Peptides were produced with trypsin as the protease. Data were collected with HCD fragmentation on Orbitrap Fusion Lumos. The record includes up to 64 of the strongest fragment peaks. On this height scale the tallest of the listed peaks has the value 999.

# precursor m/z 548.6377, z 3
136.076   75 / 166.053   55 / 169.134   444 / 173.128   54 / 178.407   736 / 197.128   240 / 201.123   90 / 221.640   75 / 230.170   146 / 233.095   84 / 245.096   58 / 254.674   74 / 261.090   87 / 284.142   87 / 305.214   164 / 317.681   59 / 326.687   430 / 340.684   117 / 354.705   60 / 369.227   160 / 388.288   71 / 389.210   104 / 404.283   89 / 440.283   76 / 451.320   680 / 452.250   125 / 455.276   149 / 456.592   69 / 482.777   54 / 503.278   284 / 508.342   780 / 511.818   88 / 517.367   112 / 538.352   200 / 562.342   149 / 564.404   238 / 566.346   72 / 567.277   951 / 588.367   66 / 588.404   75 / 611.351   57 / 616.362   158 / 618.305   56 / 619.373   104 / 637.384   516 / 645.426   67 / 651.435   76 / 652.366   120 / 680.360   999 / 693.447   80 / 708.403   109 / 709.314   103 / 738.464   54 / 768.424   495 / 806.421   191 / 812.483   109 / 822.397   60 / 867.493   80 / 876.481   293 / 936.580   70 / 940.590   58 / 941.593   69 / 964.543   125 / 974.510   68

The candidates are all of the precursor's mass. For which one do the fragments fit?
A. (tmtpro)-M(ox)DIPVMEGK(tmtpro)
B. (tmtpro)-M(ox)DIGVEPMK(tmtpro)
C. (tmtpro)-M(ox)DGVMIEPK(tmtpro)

Result: A, (tmtpro)-M(ox)DIPVMEGK(tmtpro). Matched b and y fragment ions: 12 for A, 6 for B and 3 for C.

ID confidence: very strong
Peaks accounted for: {"169.134": "int PV-CO", "197.128": "int PV", "233.095": "int ME-CO", "254.674": "y2^2", "261.090": "int ME", "305.214": "whole tag", "451.320": "y1", "452.250": "b1", "482.777": "y6^2", "503.278": "b2-CH4SO", "508.342": "y2", "567.277": "b2", "616.362": "b3-CH4SO", "619.373": "y3-H2O", "637.384": "y3", "652.366": "a3", "680.360": "b3", "768.424": "y4", "812.483": "b5-CH4SO", "867.493": "y5", "876.481": "b5", "964.543": "y6"}